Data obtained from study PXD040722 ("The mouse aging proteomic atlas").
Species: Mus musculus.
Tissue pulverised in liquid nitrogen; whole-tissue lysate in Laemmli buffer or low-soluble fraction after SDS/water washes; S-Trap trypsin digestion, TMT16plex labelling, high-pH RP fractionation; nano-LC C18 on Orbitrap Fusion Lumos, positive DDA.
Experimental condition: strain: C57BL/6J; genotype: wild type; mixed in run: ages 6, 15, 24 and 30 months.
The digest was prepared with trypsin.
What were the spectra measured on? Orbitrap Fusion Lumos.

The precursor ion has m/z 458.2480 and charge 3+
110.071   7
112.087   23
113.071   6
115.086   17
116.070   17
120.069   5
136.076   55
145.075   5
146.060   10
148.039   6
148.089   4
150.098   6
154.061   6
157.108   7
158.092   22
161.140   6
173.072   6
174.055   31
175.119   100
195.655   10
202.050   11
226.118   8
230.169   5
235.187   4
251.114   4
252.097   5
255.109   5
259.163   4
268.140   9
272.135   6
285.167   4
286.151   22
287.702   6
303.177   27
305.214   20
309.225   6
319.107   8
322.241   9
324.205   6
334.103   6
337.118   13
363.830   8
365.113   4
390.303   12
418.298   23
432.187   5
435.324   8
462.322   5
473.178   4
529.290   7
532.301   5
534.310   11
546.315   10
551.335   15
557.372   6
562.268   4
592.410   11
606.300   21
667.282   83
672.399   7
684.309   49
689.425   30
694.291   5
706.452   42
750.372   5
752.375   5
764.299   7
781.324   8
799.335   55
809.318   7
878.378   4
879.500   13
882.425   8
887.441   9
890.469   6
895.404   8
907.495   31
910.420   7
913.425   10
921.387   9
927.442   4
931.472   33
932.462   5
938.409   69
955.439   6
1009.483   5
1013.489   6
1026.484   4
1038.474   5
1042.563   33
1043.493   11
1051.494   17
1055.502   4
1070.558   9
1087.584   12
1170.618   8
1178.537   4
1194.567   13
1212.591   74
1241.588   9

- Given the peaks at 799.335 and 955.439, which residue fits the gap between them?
  Spacing 156.104 -> arginine (R), residue mass 156.101.

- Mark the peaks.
  175.119 is y1 | 303.177 is y2 | 684.309 is y4 | 799.335 is y5 | 955.439 is y6 | 418.298 is b1 | 287.702 is b2++ | 689.425 is b3 | 907.495 is b4 | 1070.558 is b5 | 157.108 is y1-H2O | 158.092 is y1-NH3 | 285.167 is y2-H2O | 286.151 is y2-NH3 | 667.282 is y4-NH3 | 781.324 is y5-H2O | 938.409 is y6-NH3 | 557.372 is b2-NH3 | 672.399 is b3-NH3 | 890.469 is b4-NH3 | 390.303 is a1 | 879.500 is a4 | 1042.563 is a5 | 272.135 is internal-RD | 334.103 is internal-DW(diox) | 112.087 is imm R-NH3 | 136.076 is imm Y | 305.214 is intact tag

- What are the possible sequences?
  (tmtpro)-IRDW(diox)YQR
Reliability: 0.90